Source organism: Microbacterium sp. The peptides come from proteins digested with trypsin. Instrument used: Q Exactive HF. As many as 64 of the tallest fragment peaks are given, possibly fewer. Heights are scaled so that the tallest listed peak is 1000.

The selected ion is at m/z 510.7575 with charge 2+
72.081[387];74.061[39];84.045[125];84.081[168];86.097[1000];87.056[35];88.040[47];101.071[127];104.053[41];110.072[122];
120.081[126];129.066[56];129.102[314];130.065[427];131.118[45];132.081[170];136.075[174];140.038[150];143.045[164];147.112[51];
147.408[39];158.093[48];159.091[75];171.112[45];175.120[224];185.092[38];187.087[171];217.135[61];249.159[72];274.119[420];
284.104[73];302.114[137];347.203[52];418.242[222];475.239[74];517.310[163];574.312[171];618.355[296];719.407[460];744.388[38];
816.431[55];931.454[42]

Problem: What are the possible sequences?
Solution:
1. DWTTVAATR - 99%

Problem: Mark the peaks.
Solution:
imm V 72.081
imm T 74.061
a1+ 88.040
y1-NH3+ 158.093
imm W 159.091
y1+ 175.120
a2+ 274.119
b2-H2O+ 284.104
b2+ 302.114
y3+ 347.203
y4+ 418.242
y5+ 517.310
y6+ 618.355
y7+ 719.407

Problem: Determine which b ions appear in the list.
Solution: b2.

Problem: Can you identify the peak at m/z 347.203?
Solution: Assignment for m/z 347.203: y3+, i.e. the last 3 residues (ATR), charge 1+.

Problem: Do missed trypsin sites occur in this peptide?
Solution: No.